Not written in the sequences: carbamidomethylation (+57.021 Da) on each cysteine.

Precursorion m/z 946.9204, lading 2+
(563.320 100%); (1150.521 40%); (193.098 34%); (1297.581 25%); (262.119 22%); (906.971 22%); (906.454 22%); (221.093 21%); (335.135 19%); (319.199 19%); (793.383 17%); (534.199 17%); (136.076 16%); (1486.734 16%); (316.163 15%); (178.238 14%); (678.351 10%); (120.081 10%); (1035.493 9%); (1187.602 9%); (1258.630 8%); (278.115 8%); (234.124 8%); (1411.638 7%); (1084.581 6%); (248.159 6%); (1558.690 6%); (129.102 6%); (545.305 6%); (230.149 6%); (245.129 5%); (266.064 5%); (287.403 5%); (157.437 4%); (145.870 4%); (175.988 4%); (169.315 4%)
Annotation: {"120.081": "F immonium", "129.102": "y1-18", "136.076": "Y immonium", "193.098": "a2", "221.093": "b2", "230.149": "y2-18", "234.124": "int(NF-28)", "245.129": "int(PF)", "248.159": "y2", "262.119": "int(NF)", "278.115": "int(YN)", "316.163": "int(PFA)", "319.199": "y3", "335.135": "b3", "545.305": "y5-18", "563.320": "y5", "678.351": "y6", "793.383": "y7", "906.454": "y8", "1035.493": "y9", "1150.521": "y10", "1297.581": "y11", "1411.638": "y12", "1558.690": "y13"}
Best match: GYNFNFDEIDDPFATK, 0.99
Mods: none
Elemental formula: C87H117N19O29
Monoisotopic mass: 1891.8265 Da
Error: -0.1 ppm
Matched intensity: 79%
Cleavages seen: 12 of 15
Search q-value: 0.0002
Observed mass: 1891.826 Da
Stretches of unproven order: G1-Y2, P12-F13, T15-K16

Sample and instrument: Species in the dataset: Spodoptera frugiperda and Trichoplusia ni. Sample conditions: strain: High Five; material: cells; extract: tryptic peptides, high pH reversed-phase prefractionated; method: MaxQuant Andromeda peak list, HCD FTMS. The protease used was trypsin. Fragment m/z values are singly charged equivalents where a charge could be assigned, and as recorded otherwise.